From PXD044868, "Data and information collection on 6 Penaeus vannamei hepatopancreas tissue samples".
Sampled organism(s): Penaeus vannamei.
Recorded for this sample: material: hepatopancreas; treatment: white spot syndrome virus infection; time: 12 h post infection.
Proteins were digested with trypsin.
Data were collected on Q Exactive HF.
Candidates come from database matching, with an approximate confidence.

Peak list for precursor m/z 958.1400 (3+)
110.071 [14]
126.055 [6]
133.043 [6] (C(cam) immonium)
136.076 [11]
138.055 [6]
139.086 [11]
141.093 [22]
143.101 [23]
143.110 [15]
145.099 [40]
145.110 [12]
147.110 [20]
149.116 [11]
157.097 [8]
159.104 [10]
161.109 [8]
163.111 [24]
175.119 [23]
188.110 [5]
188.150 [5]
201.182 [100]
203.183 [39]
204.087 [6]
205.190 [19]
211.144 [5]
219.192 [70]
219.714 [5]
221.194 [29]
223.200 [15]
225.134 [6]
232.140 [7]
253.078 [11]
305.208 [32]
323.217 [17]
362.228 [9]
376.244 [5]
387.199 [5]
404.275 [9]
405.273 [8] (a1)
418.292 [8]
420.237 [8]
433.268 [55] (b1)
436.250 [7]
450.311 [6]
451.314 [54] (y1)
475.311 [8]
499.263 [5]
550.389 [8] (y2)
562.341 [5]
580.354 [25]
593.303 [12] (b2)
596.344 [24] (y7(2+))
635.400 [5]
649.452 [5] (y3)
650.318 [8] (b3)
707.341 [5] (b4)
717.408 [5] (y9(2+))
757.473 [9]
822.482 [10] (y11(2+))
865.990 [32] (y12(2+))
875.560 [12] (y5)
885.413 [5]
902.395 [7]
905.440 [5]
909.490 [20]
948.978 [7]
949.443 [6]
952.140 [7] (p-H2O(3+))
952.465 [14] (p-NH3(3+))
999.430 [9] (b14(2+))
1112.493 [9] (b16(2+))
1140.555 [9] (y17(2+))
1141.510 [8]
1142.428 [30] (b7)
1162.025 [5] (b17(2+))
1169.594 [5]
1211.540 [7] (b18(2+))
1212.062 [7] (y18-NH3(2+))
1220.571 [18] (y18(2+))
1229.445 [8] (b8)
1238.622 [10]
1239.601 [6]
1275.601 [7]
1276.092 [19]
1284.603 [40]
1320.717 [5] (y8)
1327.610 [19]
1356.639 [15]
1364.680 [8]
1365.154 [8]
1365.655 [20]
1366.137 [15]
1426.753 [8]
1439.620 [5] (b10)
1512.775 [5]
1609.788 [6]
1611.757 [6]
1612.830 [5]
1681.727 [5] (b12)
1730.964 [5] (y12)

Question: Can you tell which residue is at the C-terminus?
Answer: K (lysine).

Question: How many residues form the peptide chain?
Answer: The peptide has 19 residues.

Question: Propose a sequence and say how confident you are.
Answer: [+304.2054]-QC[+57.0215]GGC[+57.0215]C[+57.0215]DSPLLEC[+57.0215]RPEVVK[+304.2054], almost certain, 99%

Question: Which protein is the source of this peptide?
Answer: Vascular endothelial growth factor 5 (VEGF5, A0A3G2KWV9), residues 192 to 210 (not unique: other genes encoding it, 1).

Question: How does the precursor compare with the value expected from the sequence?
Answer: Against the calculated m/z of 958.1393, the error is +0.7 ppm.

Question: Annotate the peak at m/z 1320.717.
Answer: m/z 1320.717 is assigned as y8, that is, the last 8 residues (ECRPEVVK), charge 1+.

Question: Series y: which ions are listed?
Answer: y1, y2, y3, y5, y7, y8, y9, y11, y12, y17 and y18.